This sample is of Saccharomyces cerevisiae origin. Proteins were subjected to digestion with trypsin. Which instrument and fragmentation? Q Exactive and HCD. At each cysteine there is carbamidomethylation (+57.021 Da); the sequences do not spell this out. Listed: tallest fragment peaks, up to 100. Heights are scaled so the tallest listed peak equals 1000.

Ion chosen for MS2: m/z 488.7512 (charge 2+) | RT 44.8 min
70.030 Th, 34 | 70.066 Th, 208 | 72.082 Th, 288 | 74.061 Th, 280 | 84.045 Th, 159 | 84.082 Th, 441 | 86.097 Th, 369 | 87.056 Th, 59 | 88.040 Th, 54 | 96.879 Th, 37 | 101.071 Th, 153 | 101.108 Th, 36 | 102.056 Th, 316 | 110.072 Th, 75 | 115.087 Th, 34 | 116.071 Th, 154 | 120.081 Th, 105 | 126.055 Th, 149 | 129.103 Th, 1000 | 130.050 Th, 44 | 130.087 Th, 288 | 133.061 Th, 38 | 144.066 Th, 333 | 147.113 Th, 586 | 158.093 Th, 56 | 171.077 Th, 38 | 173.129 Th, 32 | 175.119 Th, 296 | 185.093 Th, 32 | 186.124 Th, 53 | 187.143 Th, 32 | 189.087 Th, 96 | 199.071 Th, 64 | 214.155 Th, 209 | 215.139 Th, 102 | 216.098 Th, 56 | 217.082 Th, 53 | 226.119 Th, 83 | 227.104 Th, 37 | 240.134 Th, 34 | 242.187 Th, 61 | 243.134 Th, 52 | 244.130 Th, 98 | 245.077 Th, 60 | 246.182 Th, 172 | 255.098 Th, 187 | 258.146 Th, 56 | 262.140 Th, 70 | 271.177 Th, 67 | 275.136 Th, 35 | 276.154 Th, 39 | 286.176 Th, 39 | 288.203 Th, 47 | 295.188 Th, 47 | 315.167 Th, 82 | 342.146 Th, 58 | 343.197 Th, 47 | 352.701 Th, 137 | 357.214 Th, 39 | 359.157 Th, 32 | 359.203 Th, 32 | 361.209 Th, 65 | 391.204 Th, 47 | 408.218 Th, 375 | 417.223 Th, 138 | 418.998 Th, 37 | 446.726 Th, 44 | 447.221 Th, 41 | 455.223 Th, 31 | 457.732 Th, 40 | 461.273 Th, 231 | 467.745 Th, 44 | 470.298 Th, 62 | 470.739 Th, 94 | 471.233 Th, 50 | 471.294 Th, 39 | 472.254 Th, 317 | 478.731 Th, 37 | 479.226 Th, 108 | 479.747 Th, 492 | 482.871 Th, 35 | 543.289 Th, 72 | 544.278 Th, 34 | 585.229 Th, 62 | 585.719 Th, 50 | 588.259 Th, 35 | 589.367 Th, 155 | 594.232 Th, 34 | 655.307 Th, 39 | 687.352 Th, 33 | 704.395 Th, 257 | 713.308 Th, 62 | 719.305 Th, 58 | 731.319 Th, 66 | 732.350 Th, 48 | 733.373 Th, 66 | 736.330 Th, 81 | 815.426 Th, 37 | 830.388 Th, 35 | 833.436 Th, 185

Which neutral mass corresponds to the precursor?
Taking the proton mass 1.00728 off the m/z and then multiplying by 2 gives 975.488 Da.

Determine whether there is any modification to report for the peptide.
Yes. To report: acetylation on the N-terminus.

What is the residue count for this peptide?
It has 8 residues.

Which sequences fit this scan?
[Acetyl]-TEDKSQVK
Conf.: high, 99%

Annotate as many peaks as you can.
* 147.113 = y1
* 246.182 = y2
* 461.273 = y4
* 589.367 = y5
* 295.188 = y5++
* 704.395 = y6
* 352.701 = y6++
* 833.436 = y7
* 417.223 = y7++
* 144.066 = b1
* 731.319 = b6
* 830.388 = b7
* 129.103 = y1-H2O
* 130.087 = y1-NH3
* 357.214 = y3-NH3
* 815.426 = y7-H2O
* 408.218 = y7-H2O++
* 255.098 = b2-H2O
* 713.308 = b6-H2O
* 116.071 = a1
* 479.747 = precursor-H2O++
* 315.167 = int SQV
* 72.082 = imm(V)
* 74.061 = imm(T)
* 84.045 = imm(E-H2O)
* 84.082 = imm(K-NH3)
* 88.040 = imm(D)
* 101.071 = imm(Q)
* 101.108 = imm(K)
* 102.056 = imm(E)